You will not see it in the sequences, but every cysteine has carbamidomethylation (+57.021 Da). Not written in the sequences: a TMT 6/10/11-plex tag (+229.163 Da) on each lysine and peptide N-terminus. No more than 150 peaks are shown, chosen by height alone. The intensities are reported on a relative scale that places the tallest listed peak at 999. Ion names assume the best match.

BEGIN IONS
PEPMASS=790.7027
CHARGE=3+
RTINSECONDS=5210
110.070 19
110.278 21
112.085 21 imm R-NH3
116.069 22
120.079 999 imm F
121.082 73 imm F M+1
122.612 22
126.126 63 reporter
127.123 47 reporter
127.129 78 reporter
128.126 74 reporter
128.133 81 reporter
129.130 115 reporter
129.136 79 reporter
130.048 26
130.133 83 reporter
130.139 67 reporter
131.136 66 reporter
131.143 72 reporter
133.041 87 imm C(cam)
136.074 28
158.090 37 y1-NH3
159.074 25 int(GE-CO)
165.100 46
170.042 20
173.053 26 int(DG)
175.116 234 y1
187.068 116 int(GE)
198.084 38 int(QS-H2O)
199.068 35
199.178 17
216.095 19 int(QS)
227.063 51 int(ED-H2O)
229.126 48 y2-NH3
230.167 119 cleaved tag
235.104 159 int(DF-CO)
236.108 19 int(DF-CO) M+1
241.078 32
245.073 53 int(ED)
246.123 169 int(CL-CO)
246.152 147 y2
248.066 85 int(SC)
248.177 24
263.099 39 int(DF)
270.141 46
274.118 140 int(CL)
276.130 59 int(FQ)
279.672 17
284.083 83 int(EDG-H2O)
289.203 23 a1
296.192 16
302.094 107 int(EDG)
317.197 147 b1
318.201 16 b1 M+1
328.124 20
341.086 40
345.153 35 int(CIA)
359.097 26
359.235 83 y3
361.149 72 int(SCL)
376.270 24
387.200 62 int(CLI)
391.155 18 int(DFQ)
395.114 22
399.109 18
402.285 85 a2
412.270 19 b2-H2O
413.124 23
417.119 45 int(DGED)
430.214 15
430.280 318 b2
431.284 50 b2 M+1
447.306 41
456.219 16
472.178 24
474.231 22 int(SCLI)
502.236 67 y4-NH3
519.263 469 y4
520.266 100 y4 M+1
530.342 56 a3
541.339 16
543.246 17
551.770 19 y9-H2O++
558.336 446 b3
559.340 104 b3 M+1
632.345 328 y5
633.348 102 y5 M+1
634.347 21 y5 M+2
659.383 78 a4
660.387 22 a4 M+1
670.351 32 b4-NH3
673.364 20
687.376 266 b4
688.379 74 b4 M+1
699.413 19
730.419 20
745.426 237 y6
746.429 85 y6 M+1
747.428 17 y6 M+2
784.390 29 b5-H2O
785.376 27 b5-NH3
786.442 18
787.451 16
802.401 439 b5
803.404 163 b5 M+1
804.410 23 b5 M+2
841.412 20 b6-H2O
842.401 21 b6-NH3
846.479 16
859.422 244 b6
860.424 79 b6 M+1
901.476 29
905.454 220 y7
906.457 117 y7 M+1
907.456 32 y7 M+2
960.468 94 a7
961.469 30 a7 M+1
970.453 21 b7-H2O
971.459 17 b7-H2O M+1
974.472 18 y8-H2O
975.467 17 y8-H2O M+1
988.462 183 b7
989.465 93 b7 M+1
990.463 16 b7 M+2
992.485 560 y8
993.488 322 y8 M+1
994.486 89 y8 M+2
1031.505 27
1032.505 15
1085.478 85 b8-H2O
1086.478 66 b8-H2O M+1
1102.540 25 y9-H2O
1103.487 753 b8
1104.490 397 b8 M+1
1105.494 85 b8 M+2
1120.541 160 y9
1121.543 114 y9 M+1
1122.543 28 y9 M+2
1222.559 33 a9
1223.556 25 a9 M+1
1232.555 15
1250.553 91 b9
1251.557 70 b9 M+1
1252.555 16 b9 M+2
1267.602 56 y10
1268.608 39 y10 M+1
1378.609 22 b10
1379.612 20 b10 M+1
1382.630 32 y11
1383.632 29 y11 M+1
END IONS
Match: SIQEDGEDFQSCLICIAR
Confidence: secure
Alternative assignments: none close
PTMs: only the fixed ones
Formula: C96[13C]4H161N26[15N]O35S2
Precursor mass error: -14.0 ppm
Backbone bonds with an ion: 17 of 17
Protein: Nuclear receptor coactivator 1 (Ncoa1, P70365)
Position in protein: 231-248
Species: Mus musculus
Measured neutral mass: 2369.086 Da

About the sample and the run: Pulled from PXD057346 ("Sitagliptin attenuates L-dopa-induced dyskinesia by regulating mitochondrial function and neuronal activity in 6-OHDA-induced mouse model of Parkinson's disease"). organism=Mus musculus. The study tests whether sitagliptin, an antidiabetic drug, reduces L-dopa-induced dyskinesia in a mouse model of Parkinson's disease made by unilateral 6-OHDA lesion. Lesioned mice received L-dopa with vehicle or with sitagliptin for 11 days, and striatal proteomes were compared by TMT 11-plex labelling with high-pH fractionation. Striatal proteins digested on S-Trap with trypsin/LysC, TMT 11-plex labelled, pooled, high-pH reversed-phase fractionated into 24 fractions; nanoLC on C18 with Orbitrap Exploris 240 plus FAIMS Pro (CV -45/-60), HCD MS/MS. Sample details: run type: fraction series; material: striatum; mixed conditions: vehicle + L-dopa and sitagliptin + L-dopa; fraction: fraction 11. The digestion used trypsin. Instrument used: Orbitrap Exploris 240. Fragmentation used: HCD.